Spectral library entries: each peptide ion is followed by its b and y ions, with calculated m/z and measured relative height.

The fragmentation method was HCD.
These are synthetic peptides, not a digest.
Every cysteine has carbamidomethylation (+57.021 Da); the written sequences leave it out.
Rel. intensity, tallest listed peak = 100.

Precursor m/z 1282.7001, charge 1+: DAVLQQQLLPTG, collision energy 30
- 896.48 : 100 (b_8)
- 286.14 : 86 (b_3)
- 783.40 : 77 (b_7)
- 655.34 : 63 (b_6)
- 399.22 : 61 (b_4)
- 527.28 : 37 (b_5)
- 274.14 : 31 (y_3)
- 1009.57 : 18 (b_9)
- 187.07 : 14 (b_2)
- 387.22 : 13 (y_4)

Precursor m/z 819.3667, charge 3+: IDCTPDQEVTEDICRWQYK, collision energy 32
- 983.95 : 100 (y_15²⁺)
- 229.12 : 24 (b_2)
- 877.91 : 22 (y_13²⁺)
- 1398.65 : 21 (y_10)
- 1034.48 : 18 (y_16²⁺)
- 1172.00 : 15 (y_18²⁺)
- 389.15 : 14 (b_3)
- 1114.49 : 14 (y_17²⁺)
- 310.18 : 12 (y_2)
- 935.43 : 12 (y_14²⁺)
- 1053.53 : 12 (y_7)
- 147.11 : 11 (y_1)
- 940.45 : 10 (y_6)
- 1168.56 : 10 (y_8)
- 813.88 : 9 (y_12²⁺)
- 699.83 : 8 (y_10²⁺)
- 1297.60 : 8 (y_9)
- 1497.72 : 4 (y_11)
- 749.36 : 3 (y_11²⁺)

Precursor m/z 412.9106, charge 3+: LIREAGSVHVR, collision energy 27
- 411.25 : 100 (y_3)
- 206.13 : 60 (y_3²⁺)
- 727.41 : 52 (b_7)
- 562.32 : 44 (y_10²⁺)
- 274.19 : 33 (y_2)
- 505.78 : 26 (y_9²⁺)
- 826.48 : 24 (b_8)
- 640.38 : 19 (b_6)
- 175.12 : 17 (y_1)
- 510.31 : 14 (y_4)
- 255.66 : 12 (y_4²⁺)
- 299.18 : 10 (y_5²⁺)
- 482.27 : 9 (b_9²⁺)
- 654.37 : 9 (y_6)
- 597.35 : 8 (y_5)
- 327.69 : 6 (y_6²⁺)
- 364.21 : 6 (b_7²⁺)
- 512.32 : 6 (b_4)
- 583.36 : 5 (b_5)
- 227.18 : 2 (b_2)
- 363.21 : 2 (y_7²⁺)
- 256.66 : 1 (b_4²⁺)
- 383.28 : 1 (b_3)

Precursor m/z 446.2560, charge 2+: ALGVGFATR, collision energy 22
- 707.38 : 100 (y_7)
- 551.29 : 81 (y_5)
- 185.13 : 46 (b_2)
- 242.15 : 23 (b_3)
- 341.22 : 15 (b_4)
- 410.74 : 10 (y_8²⁺)
- 494.27 : 9 (y_4)
- 650.36 : 9 (y_6)
- 347.20 : 6 (y_3)
- 354.20 : 4 (y_7²⁺)
- 325.68 : 3 (y_6²⁺)
- 276.17 : 2 (y_2)
- 398.24 : 2 (b_5)